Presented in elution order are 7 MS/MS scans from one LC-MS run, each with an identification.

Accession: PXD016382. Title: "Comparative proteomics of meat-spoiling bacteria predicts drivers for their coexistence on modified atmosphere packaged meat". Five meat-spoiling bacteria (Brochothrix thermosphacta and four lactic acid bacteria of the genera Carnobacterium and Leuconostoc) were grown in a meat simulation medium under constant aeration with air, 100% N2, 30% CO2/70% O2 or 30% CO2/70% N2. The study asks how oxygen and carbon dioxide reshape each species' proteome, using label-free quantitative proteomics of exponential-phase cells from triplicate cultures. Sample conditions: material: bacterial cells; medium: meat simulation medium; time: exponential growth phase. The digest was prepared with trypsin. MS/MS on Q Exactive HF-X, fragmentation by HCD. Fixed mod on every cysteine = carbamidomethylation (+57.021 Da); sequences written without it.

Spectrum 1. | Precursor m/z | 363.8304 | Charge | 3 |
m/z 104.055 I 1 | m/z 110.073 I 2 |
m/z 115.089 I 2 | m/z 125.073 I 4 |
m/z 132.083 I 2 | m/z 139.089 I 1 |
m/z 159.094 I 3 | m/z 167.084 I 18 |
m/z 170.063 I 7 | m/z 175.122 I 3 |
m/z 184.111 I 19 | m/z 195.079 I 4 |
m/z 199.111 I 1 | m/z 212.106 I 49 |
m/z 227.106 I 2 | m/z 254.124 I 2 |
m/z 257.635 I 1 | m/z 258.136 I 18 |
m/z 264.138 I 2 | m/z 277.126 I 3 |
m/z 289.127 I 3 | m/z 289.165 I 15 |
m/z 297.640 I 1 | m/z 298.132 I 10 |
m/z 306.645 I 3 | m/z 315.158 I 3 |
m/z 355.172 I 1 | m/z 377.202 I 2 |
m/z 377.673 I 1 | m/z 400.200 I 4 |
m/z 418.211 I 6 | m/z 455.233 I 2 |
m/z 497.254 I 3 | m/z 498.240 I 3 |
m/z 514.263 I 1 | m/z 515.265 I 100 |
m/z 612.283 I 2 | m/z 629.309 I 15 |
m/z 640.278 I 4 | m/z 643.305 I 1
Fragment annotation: imm. M (104.055) | imm. H (110.073) | imm. W (159.094) | y1 (175.122) | y4++ (257.635) | y3 (377.202) | y6-H2O++ (377.673) | y4 (514.263) | y5 (643.305)
Proposed peptide: WMEEHMAR
Assignment confidence: good

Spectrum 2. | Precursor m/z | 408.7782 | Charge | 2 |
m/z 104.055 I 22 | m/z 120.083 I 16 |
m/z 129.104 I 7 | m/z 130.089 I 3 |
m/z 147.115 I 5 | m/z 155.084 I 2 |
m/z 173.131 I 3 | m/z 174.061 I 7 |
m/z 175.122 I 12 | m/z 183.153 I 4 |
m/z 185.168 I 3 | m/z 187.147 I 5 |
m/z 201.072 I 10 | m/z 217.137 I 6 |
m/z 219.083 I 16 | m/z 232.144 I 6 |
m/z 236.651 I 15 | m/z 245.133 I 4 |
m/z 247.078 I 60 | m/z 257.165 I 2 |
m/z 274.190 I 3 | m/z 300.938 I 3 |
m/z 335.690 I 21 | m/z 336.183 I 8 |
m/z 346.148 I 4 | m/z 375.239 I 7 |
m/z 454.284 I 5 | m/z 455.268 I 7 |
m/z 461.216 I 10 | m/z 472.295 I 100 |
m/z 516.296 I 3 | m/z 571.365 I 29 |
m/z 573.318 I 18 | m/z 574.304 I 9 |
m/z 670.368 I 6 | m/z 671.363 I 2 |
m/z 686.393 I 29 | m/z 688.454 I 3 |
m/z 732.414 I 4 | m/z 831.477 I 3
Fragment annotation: imm. M (104.055) | y1-NH3 (130.089) | y1 (147.115) | a2 (232.144) | y6 (688.454)
Proposed peptide: KMLAIIK
Assignment confidence: good

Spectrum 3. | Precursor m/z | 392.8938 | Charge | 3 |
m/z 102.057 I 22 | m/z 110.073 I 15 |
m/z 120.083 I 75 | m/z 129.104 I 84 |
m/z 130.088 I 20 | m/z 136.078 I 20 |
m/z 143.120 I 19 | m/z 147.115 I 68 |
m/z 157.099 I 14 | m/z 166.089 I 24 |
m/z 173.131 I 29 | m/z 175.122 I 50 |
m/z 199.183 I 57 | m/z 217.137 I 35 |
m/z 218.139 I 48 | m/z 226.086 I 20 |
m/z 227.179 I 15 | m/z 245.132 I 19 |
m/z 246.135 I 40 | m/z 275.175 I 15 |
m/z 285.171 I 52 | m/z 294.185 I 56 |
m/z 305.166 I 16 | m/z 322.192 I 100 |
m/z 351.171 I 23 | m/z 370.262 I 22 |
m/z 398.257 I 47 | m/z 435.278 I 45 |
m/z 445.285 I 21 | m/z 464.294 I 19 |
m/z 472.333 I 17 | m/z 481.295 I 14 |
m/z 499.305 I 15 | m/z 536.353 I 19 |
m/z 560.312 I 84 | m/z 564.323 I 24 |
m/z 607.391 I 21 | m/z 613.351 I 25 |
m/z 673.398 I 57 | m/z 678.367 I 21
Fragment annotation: imm. E (102.057) | imm. F (120.083) | y1 (175.122) | b2 (285.171) | y2-NH3 (305.166) | y2 (322.192) | a3 (370.262) | b3 (398.257) | y3 (435.278) | b4-H2O (481.295) | b4 (499.305) | y4 (564.323) | b5 (613.351) | y5 (678.367)
Proposed peptide: RQLTNELFR
Assignment confidence: firm

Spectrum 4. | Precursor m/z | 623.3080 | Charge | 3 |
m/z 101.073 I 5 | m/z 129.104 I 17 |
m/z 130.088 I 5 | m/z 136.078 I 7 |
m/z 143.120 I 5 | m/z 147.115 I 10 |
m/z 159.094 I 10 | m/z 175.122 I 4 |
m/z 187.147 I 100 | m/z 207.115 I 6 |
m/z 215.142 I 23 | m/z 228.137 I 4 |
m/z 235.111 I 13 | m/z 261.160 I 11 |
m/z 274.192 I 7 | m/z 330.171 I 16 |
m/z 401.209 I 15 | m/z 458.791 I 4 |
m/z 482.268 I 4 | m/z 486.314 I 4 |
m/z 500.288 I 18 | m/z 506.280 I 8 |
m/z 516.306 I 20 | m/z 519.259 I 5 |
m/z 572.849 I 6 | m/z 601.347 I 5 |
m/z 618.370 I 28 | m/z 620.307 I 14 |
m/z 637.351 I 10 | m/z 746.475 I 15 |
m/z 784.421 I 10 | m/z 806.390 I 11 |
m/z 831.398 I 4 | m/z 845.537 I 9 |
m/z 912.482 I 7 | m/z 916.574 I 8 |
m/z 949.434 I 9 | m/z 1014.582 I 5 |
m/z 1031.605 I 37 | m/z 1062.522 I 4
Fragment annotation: imm. Y (136.078) | imm. W (159.094) | y1 (175.122) | y4 (519.259) | y5 (620.307) | y6 (806.390) | b8 (949.434) | b9 (1062.522)
Proposed peptide: YTRPEMGNIWTTENR
Assignment confidence: good
Probably co-isolated: TIDAVKPFLNK (2+, m/z 623.37): y1 (147.115) | b2 (215.142) | y2 (261.160) | b3 (330.171) | b4 (401.209) | y5 (618.370) | y7 (845.537) | y8 (916.574) | y9 (1031.605)

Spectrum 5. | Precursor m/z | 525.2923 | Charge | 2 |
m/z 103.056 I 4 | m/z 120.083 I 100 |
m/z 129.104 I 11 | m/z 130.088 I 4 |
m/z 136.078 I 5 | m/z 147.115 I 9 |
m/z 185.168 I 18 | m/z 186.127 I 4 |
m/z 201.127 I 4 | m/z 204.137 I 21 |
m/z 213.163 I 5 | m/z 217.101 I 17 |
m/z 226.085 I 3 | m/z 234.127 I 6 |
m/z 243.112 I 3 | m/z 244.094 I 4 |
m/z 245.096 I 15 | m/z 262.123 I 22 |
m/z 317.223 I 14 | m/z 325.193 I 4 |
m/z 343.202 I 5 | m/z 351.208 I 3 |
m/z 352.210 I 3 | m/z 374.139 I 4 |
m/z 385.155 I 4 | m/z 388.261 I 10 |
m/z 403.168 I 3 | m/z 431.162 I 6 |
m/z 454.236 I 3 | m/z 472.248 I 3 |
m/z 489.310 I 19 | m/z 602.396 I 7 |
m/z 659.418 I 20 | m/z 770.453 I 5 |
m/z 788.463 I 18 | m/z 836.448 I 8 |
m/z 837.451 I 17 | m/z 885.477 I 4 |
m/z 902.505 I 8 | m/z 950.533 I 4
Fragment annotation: imm. F (120.083) | y1-H2O (129.104) | y1-NH3 (130.088) | y1 (147.115) | y2-H2O (186.127) | y2 (204.137) | internal NE-H2O (226.085) | a2 (234.127) | internal NE (244.094) | b2-NH3 (245.096) | b2 (262.123) | y3 (317.223) | internal GLTA (343.202) | b3-NH3 (374.139) | y4 (388.261) | b4-NH3 (431.162) | y5 (489.310) | y6 (602.396) | y7 (659.418) | y8-H2O (770.453) | y8 (788.463) | y9-NH3 (885.477) | y9 (902.505)
Proposed peptide: FNEGLTALGK
Assignment confidence: firm

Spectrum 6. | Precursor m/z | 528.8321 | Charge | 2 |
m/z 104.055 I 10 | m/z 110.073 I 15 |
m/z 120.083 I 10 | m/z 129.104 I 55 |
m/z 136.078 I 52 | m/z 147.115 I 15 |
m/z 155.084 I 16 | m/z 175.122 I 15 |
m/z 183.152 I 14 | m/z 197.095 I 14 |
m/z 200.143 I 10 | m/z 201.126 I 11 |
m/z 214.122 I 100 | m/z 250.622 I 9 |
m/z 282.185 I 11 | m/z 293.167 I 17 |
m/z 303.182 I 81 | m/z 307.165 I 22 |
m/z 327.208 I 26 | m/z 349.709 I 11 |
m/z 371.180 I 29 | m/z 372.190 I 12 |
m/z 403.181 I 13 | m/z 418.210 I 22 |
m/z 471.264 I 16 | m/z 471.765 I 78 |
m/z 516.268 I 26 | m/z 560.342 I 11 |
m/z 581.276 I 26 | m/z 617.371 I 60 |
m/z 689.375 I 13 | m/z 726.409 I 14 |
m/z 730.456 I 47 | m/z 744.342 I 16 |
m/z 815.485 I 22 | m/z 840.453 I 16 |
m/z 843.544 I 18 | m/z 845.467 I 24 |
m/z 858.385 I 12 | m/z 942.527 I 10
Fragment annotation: y1-H2O (129.104) | y1 (147.115) | b2-NH3 (197.095) | b2 (214.122) | b3 (327.208) | y7 (617.371) | y8 (730.456) | y9 (843.544)
Proposed peptide: VNIIGGSVAVK
Assignment confidence: firm
Probably co-isolated: MDRLPLNYYDQR (3+, m/z 528.60): y1 (175.122) | y2 (303.182) | b3 (403.181) | y3 (418.210) | b4 (516.268) | y4 (581.276) | b6 (726.409) | y5 (744.342) | b7 (840.453) | y6 (858.385)

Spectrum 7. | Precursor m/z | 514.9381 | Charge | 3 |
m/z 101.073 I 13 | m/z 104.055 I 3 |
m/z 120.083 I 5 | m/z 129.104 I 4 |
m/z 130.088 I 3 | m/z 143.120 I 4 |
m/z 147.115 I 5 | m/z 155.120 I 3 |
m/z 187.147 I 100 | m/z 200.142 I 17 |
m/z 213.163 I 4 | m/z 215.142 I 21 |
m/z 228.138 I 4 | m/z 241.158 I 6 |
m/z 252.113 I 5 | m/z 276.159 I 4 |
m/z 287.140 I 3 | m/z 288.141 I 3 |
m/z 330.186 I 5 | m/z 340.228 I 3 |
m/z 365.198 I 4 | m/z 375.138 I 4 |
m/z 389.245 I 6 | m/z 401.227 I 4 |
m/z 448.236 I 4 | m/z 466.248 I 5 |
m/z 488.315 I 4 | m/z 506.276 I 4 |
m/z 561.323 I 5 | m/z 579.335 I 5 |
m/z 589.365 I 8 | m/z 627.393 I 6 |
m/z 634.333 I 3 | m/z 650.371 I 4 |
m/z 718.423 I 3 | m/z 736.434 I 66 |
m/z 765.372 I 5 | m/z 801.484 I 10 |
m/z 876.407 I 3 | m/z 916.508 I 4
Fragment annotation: imm. Q (101.073) | imm. M (104.055) | y1-H2O (129.104) | y1-NH3 (130.088) | y1 (147.115) | b2 (252.113) | b3 (365.198) | b4-H2O (448.236) | b4 (466.248) | y4 (506.276) | b5-H2O (561.323) | b5 (579.335) | y5 (634.333) | b6 (650.371) | y6 (765.372) | y7-NH3 (876.407)
Proposed peptide: NHLTLAQMQDMIK
Assignment confidence: good